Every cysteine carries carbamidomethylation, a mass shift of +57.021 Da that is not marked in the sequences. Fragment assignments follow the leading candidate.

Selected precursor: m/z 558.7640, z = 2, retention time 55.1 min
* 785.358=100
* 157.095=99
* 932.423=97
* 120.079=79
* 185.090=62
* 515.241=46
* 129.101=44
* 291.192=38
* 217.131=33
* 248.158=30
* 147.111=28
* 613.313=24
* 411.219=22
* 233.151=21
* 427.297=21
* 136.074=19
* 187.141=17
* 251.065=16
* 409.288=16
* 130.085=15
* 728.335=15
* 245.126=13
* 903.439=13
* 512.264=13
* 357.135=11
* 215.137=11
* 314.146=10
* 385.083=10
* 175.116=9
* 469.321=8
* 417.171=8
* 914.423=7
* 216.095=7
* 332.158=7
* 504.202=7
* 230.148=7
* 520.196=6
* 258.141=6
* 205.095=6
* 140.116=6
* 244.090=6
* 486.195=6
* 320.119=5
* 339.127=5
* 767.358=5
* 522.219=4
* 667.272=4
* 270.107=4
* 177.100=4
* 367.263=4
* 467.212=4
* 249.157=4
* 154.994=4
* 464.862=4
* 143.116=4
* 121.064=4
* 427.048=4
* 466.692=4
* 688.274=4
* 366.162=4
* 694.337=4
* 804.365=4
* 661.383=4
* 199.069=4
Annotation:
147.111: y1
248.158: y2
411.219: y3
512.264: y4
613.313: y5
728.335: y6
785.358: y7
932.423: y8
515.241: y9 2+
185.090: b2
332.158: b3
504.202: b5
129.101: y1-H2O
130.085: y1-NH3
230.148: y2-H2O
314.146: b3-H2O
486.195: b5-H2O
157.095: a2
177.100: FG-CO internal
205.095: FG internal
217.131: PF-CO internal
245.126: PF internal
320.119: FGD internal
366.162: TTY internal
417.171: PFGD internal
120.079: imm F
136.074: imm Y
Putative peptide: SPFGDTTYTK
Posterior probability: 99%
Formula: C50H73N11O18
Explained intensity: 72%
Cleavages seen: 9 of 9
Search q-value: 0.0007
Neutral mass: 1115.513 Da

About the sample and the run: Recorded for this sample: organism: Nicotiana benthamiana. Digestion was done with trypsin. Mass spectrometer: Orbitrap Exploris 480. Fragmentation method: HCD.